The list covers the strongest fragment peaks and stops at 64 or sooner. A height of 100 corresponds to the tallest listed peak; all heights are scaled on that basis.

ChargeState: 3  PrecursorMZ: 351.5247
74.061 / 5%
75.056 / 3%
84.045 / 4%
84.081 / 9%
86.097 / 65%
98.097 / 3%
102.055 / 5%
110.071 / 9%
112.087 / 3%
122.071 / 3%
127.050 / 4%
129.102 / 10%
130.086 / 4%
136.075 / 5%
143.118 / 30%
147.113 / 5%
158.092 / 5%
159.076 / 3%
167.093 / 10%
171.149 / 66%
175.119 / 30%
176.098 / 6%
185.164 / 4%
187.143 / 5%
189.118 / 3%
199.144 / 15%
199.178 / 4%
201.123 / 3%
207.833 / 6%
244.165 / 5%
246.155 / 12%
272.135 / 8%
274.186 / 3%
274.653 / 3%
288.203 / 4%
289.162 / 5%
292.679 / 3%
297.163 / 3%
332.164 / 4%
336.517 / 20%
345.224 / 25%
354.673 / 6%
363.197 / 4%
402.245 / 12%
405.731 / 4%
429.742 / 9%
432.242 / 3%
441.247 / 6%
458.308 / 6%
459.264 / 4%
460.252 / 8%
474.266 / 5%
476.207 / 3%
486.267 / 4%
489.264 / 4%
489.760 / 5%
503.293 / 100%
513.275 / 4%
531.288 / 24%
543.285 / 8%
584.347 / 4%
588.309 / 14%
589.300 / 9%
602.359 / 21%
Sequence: H(+57.02)RIEDAVR (confidence 60%); or (+57.02)-HRIEDAVR (confidence 25%)
Organism: Amycolatopsis mediterranei; Precursor neutral mass: 1051.552 Da
Annotation for the first candidate:
* 86.097 = imm(L/I)
* 175.119 = y1
* 345.224 = y3
* 167.093 = a1
* 429.742 = y7++
* 589.300 = y5
* 110.071 = imm(H)
* 460.252 = y4
* 176.098 = b2++
* 354.673 = b5++
* 158.092 = y1-NH3
* 102.055 = imm(E)
* 84.045 = imm(E-H2O)
* 297.163 = b4++
* 112.087 = imm(R-NH3)
* 274.186 = y2

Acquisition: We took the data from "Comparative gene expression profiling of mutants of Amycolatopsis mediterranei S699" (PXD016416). Organism: Amycolatopsis mediterranei S699. Recorded for this sample: material: cells. Digestion: trypsin. MS instrument: Q Exactive.